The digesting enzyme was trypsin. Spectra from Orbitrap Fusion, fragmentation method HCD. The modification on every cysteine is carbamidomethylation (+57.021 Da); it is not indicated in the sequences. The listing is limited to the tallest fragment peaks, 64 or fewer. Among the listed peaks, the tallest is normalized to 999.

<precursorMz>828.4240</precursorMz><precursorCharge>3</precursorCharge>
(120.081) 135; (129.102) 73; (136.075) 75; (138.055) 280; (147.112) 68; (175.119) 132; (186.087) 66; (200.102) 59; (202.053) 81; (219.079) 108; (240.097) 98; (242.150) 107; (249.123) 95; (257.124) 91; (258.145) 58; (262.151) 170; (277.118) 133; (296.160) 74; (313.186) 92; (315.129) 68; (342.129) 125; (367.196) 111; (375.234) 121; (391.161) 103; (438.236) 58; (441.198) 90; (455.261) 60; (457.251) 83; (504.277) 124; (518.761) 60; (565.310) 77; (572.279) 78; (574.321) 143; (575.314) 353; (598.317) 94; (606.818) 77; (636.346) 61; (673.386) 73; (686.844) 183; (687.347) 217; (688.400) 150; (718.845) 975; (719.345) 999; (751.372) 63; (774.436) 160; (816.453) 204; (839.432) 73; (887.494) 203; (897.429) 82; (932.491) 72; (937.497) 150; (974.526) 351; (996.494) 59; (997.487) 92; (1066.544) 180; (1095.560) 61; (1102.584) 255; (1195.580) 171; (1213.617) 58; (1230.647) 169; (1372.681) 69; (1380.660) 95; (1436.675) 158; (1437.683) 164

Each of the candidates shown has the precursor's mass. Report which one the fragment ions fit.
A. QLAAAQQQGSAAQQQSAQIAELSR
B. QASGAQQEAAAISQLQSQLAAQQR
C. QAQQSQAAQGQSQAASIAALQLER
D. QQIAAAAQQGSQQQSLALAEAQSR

A, peptide QLAAAQQQGSAAQQQSAQIAELSR. Matches among the b and y ions: 15 for A, 2 for B, 2 for C and 3 for D.

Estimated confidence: almost certain
Peak annotations:
175.119  y1
242.150  b2
262.151  y2
296.160  b3-NH3
313.186  b3
367.196  b4-NH3
375.234  y3
438.236  b5-NH3
455.261  b5
504.277  y4
565.310  b6-H2O
575.314  y5
606.818  y11-H2O++
688.400  y6
816.453  y7
839.432  b8
887.494  y8
974.526  y9
1102.584  y10
1213.617  y11-NH3
1230.647  y11
Likely interfering peptide: FENAEEYTVGQEIK (2+, m/z 828.89): y1 147.112, b2 277.118, b3 391.161, y5 574.321, y6 673.386, y7 774.436, y8 937.497, y9 1066.544, y10 1195.580, y12 1380.660